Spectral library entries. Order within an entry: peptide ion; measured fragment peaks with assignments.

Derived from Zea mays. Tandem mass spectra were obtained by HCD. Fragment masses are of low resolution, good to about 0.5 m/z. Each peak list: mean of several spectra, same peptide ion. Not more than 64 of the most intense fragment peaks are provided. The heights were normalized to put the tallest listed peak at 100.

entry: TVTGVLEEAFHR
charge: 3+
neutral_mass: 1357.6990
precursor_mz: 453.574
msms:
  120.2: 7  # imm(F)
  128.1: 12
  129.2: 16
  130.1: 13
  131.1: 7
  136.0: 9
  155.1: 4
  156.1: 3
  157.0: 5
  158.0: 5
  159.1: 15
  170.1: 4
  173.1: 100  # a2
  174.2: 3
  175.2: 22  # y1
  185.1: 7
  191.2: 4
  201.2: 16  # b2
  213.1: 9
  215.2: 6
  230.1: 4
  240.2: 4
  243.2: 10
  252.2: 4
  258.1: 19
  286.7: 3
  295.2: 5
  304.2: 7
  312.2: 12  # y2
  321.2: 3
  340.4: 3
  341.3: 4
  345.7: 3
  385.7: 6
  404.6: 8
  409.3: 5
  433.4: 3
  440.4: 4  # b5-H2O
  442.4: 4
  444.7: 4
  451.4: 10  # y7++
  459.3: 13  # y3
  460.2: 4  # y3 13C
  500.6: 4
  524.3: 4  # b10++
  530.3: 18  # y4
  531.2: 7  # y4 13C
  557.5: 5
  568.3: 3
  641.5: 5
  642.4: 5
  659.4: 33  # y5
  660.4: 6  # y5 13C
  682.5: 4
  687.4: 6
  688.4: 4
  700.5: 3  # b7
  758.4: 5
  770.5: 8
  788.4: 51  # y6
  789.4: 10  # y6 13C
  901.5: 39  # y7
  902.6: 10  # y7 13C
  1000.6: 3  # y8
Confidence: confident

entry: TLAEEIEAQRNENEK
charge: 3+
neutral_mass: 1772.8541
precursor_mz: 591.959
msms:
  129.5: 6
  130.2: 3
  136.0: 3
  142.2: 5
  143.1: 6
  147.1: 7  # y1
  155.1: 3
  173.1: 9
  175.1: 3
  185.2: 3
  187.2: 100  # a2
  188.2: 6
  197.2: 2  # b2-H2O
  201.2: 15
  213.1: 3
  215.2: 21  # b2
  243.2: 3
  258.2: 4
  259.2: 5  # y2-NH3
  276.2: 3  # y2
  286.3: 3  # b3
  330.2: 14  # y8+++
  390.3: 4  # y3
  415.4: 3  # b4
  443.3: 3
  495.0: 4  # y8++
  559.4: 9  # y9++
  572.3: 3
  586.1: 3
  616.0: 16  # y10++
  632.4: 4
  633.4: 7  # y5
  671.6: 7
  680.5: 19  # y11++
  733.4: 5
  734.5: 6
  736.1: 8
  745.1: 25  # y12++
  771.7: 11  # y13-H2O++ or y13-NH3++
  772.5: 5
  780.6: 97  # y13++
  781.4: 7
  789.5: 5  # y6
  805.5: 5
  837.1: 6  # y14++
  842.5: 4
  917.5: 5  # y7
  952.6: 4
  970.6: 3  # y8-H2O
  971.5: 8  # y8-NH3
  988.6: 11  # y8
  989.5: 6  # y8 13C
  1099.6: 4  # y9-H2O
  1100.6: 6  # y9-NH3
  1101.5: 3  # y9-NH3 13C
  1117.6: 14  # y9
  1118.6: 5  # y9 13C
  1170.6: 4
  1213.6: 5  # y10-NH3
  1230.7: 4  # y10
  1284.6: 4
  1342.7: 3  # y11-NH3
  1359.7: 2  # y11
  1413.7: 4
Confidence: confident

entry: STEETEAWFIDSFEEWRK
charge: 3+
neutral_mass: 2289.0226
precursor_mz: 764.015
msms:
  129.4: 61
  130.3: 36
  136.0: 26
  143.0: 41
  159.2: 43  # imm(W)
  161.1: 28  # a2
  171.1: 56  # b2-H2O
  185.2: 20
  187.2: 40
  197.2: 22
  213.1: 52
  215.2: 30
  231.1: 37
  240.1: 50
  241.2: 30
  258.1: 49
  259.1: 32
  261.2: 34
  272.3: 20
  300.1: 30  # b3-H2O
  302.3: 25
  342.2: 27
  353.4: 20
  360.3: 38
  361.3: 22
  376.3: 40
  414.3: 22
  419.3: 19  # a4
  436.3: 45
  437.3: 23
  454.2: 21
  471.4: 29  # y3-H2O
  475.4: 19
  489.4: 37  # y3
  604.3: 43
  618.5: 27  # y4
  677.4: 26  # b6
  679.0: 46  # y10++
  738.4: 20
  746.3: 32
  747.3: 40  # y5
  771.9: 28  # y11++
  772.6: 23  # b13++
  807.7: 50  # y12++
  852.7: 100
  853.6: 45
  872.3: 29  # y13++
  894.6: 31  # y6
  922.7: 36  # y14++
  969.6: 24
  970.6: 20
  981.6: 66  # y7
  982.7: 34  # y7 13C
  987.2: 23  # y15++
  1051.8: 26  # y16++
  1081.6: 21  # b9
  1096.6: 88  # y8
  1097.6: 42  # y8 13C
  1207.9: 38
  1209.7: 71  # y9
  1210.7: 50  # y9 13C
  1356.8: 79  # y10
  1357.8: 41  # y10 13C
  1542.8: 20  # y11
Confidence: confident